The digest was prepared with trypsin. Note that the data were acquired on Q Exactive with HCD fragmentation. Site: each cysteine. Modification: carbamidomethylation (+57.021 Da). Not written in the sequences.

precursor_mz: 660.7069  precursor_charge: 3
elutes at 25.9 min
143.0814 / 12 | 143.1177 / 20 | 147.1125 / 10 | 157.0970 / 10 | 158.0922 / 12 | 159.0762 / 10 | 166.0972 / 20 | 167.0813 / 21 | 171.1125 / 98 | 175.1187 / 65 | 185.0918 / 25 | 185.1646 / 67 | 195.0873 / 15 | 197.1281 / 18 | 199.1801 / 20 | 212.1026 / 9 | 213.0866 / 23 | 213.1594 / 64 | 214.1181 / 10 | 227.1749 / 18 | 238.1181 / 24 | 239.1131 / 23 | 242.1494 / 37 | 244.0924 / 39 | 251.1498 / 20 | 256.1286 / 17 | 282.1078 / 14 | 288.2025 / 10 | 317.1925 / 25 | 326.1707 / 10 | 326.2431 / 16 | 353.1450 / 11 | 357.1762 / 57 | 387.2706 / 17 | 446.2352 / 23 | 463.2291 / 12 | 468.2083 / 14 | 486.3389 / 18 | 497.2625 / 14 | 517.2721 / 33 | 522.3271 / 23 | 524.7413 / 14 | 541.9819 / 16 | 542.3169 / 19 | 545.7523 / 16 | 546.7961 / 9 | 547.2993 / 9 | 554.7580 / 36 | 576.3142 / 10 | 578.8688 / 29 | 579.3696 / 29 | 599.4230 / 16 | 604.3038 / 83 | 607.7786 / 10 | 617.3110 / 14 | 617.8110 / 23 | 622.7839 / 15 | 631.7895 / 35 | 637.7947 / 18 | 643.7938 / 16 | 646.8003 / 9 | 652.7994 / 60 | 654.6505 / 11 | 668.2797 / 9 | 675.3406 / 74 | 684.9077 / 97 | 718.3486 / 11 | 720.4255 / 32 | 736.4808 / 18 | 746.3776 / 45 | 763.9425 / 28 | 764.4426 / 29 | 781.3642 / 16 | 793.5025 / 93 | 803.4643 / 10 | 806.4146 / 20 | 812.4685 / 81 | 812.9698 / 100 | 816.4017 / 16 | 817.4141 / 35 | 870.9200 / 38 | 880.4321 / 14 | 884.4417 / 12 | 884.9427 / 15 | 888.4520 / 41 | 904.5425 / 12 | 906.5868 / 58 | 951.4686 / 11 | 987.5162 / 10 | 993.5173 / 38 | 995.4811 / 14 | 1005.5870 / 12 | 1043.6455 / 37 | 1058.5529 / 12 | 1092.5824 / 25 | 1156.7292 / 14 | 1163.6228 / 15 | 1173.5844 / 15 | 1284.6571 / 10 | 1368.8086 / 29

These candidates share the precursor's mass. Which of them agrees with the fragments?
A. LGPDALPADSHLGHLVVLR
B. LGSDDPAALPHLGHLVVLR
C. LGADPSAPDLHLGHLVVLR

Choice C (LGADPSAPDLHLGHLVVLR). Counting the matched b and y ions gives 12 for A, 11 for B and 20 for C.

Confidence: very strong
Fragment annotation:
ion	m/z
y(1)+	175.1187
y(2)+	288.2025
y(3)+	387.2706
y(4)+	486.3389
y(5)+	599.4230
y(6)+	736.4808
y(7)+	793.5025
y(8)+	906.5868
y(9)+	1043.6455
y(9)++	522.3271
y(10)+	1156.7292
y(10)++	578.8688
y(12)+	1368.8086
y(12)++	684.9077
y(13)++	720.4255
y(14)++	763.9425
y(15)++	812.4685
b(2)+	171.1125
b(3)+	242.1494
b(4)+	357.1762
y(1)-NH3+	158.0922
y(15)-H2O++	803.4643
a(2)+	143.1177
int PSA-H2O	238.1181
int GAD	244.0924
int PSA	256.1286
int PDL	326.1707
int PDLH	463.2291
int PSAPD	468.2083
int PDLHL	576.3142
y(10)++ M+1	579.3696
y(14)++ M+1	764.4426
y(15)++ M+1	812.9698
Another precursor seems to contribute: VLILCAHDAVAAAASAEAAR (3+, m/z 660.68): b(2)+ 213.1594, y(3)+ 317.1925, b(3)+ 326.2431, y(4)+ 446.2352, y(5)+ 517.2721, y(6)+ 604.3038, y(7)+ 675.3406, y(8)+ 746.3776, y(9)+ 817.4141, y(10)+ 888.4520, y(11)+ 987.5162, b(9)+ 993.5173, y(12)+ 1058.5529, b(10)+ 1092.5824, b(11)+ 1163.6228, y(13)+ 1173.5844